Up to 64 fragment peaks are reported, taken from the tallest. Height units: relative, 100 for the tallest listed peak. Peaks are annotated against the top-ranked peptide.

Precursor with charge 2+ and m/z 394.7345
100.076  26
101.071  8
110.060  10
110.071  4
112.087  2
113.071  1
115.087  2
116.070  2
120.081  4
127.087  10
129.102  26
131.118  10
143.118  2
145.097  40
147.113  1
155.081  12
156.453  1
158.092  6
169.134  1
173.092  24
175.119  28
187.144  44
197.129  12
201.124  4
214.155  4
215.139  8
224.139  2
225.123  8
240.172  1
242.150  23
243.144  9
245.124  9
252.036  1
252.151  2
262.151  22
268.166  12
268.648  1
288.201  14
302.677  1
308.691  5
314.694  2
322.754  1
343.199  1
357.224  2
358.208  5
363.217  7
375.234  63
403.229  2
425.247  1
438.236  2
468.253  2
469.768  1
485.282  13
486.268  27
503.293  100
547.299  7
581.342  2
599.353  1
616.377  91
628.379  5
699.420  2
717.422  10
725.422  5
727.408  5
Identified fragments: y1+ (175.119), y2+ (262.151), y3+ (375.234), y4+ (503.293), y4++ (252.151), y5+ (616.377), y5++ (308.691), y6+ (717.422), b2+ (173.092), y1-NH3+ (158.092), y2-NH3+ (245.124), y3-H2O+ (357.224), y3-NH3+ (358.208), y4-H2O+ (485.282), y4-NH3+ (486.268), y4-H2O++ (243.144), y5-NH3+ (599.353), y6-H2O+ (699.420), b2-H2O+ (155.081), b3-H2O+ (268.166), a2+ (145.097), int(TL-CO) (187.144), int(TL-H2O) (197.129), int(LS) (201.124), int(LQ-CO) (214.155), int(TL) (215.139), int(LQ) (242.150), int(TLQ) (343.199), imm. Q (101.071), imm. R-NH3 (112.087)
Best hit: ATLQLSR
Certainty: firm
PTMs: none; Molecular formula: C33H61N11O11; Calculated mass: 787.4552 Da; Mass error: -1.0 ppm; Cleavages seen: 6 of 6; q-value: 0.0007; Taxon: Homo sapiens

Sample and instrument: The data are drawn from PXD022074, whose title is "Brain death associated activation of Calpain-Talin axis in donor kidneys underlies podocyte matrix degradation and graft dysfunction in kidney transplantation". Sample organism: Homo sapiens. Conditions of this sample: run type: fraction series; material: kidney cortex biopsy, pooled; fraction: gel slice 13. Proteolysis: trypsin. Tandem mass spectra were obtained on Q Exactive HF.